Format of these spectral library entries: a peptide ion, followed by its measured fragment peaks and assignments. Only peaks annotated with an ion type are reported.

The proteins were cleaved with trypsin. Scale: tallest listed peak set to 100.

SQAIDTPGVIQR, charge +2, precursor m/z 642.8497
(175.116;64.9) <y1>
(216.098;95.9) <b2>
(669.406;79.4) <y6>
(770.457;60.8) <y7>
(885.478;100.0) <y8>
(998.569;50.9) <y9>
(1069.602;84.3) <y10>
P(correct): 0.99

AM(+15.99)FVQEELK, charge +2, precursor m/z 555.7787
(102.056;8.3) <imm(E)>
(120.080;16.9) <imm(F)>
(129.102;100.0) <y1-H2O>
(147.111;27.9) <y1>
(155.083;22.4) <b2-CH4SO>
(260.197;14.0) <y2>
(366.150;9.4) <b3>
(371.228;6.4) <y3-H2O>
(387.153;7.6) <internal QEE>
(389.243;6.5) <y3>
(504.247;6.7) <internal FVQE>
(518.283;11.3) <y4>
(629.316;13.6) <y5-NH3>
(646.341;21.9) <y5>
(745.409;32.4) <y6>
(892.479;79.2) <y7>
(975.515;10.6) <y8-CH4SO>
P(correct): 0.99

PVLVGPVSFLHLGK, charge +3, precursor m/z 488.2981
(110.071;17.8) <imm(H)>
(120.080;21.9) <imm(F)>
(129.101;6.9) <y1-H2O>
(147.112;6.7) <y1>
(155.081;15.6) <internal GP>
(169.133;82.5) <a2>
(185.164;27.2) <internal VL-CO>
(197.130;58.9) <b2>
(204.134;10.2) <y2>
(213.159;12.8) <internal VL>
(223.156;4.9) <internal LH-CO>
(251.151;16.4) <internal LH>
(254.150;11.7) <internal VGP>
(310.212;22.5) <b3>
(317.219;15.0) <y3>
(353.220;7.3) <internal VGPV>
(364.237;4.5) <internal LHL>
(367.234;9.6) <internal LVGP>
(409.279;6.1) <b4>
(438.307;22.9) <a5>
(454.278;29.4) <y4>
(466.302;73.1) <b5>
(485.250;16.9) <internal SFLH>
(527.806;16.1) <y10^2>
(567.361;25.9) <y5>
(714.430;22.3) <y6>
(801.464;100.0) <y7>
(900.530;20.1) <y8>
(997.585;7.9) <y9>
(1054.603;35.9) <y10>
(1153.681;5.9) <y11>
P(correct): 0.99